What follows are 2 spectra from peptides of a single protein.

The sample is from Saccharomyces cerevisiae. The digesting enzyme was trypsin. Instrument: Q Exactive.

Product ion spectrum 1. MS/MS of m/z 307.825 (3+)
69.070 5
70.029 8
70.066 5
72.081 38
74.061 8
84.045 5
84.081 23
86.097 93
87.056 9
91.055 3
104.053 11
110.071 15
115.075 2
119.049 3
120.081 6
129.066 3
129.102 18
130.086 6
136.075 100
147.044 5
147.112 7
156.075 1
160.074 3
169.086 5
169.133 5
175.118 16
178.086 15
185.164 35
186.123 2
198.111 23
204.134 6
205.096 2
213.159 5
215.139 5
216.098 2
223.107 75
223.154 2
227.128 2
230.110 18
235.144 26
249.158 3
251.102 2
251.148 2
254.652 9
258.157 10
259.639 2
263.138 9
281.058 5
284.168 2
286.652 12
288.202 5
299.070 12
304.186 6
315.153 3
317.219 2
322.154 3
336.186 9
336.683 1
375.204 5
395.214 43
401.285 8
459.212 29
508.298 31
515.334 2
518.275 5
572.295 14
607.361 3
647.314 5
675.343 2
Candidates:
1. SYVIHM[+15.9949]R [very high, 99%]
Assigned peaks:
immonium V	72.081
immonium L/I	86.097
immonium M	104.053
immonium H	110.071
immonium Y	136.075
y1	175.118
int(VI-CO)	185.164
y3-CH4SO²⁺	198.111
int(VI)	213.159
a2	223.107
int(IH-CO)	223.154
y3²⁺	230.110
int(YV-CO)	235.144
b2	251.102
int(IH)	251.148
y4-CH4SO²⁺	254.652
y2-CH4SO	258.157
int(YV)	263.138
y4²⁺	286.652
y5-CH4SO²⁺	304.186
y2	322.154
y5²⁺	336.186
y3-CH4SO	395.214
y3	459.212
y4-CH4SO	508.298
y4	572.295

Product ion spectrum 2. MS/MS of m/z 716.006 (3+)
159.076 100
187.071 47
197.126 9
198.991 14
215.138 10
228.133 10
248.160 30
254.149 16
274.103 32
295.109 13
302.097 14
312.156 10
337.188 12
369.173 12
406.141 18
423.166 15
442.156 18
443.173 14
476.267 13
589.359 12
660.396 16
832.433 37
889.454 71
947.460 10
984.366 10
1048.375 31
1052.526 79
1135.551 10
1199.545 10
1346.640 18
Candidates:
1. DADGTLVQFM[+15.9949]YGGDAIDITK [very high, 99%]
Assigned peaks:
a2	159.076
b2	187.071
int(TL-H2O)	197.126
int(TL)	215.138
int(VQ)	228.133
y2	248.160
a3	274.103
int(FM[+15.9949])	295.109
b3	302.097
int(QFM[+15.9949])	423.166
b5-H2O	442.156
y4	476.267
y5	589.359
y6	660.396
y8	832.433
y9	889.454
b9	947.460
y10	1052.526
y11	1199.545
y12	1346.640

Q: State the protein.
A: DNA-directed RNA polymerase I subunit RPA190 (RPA190, P10964).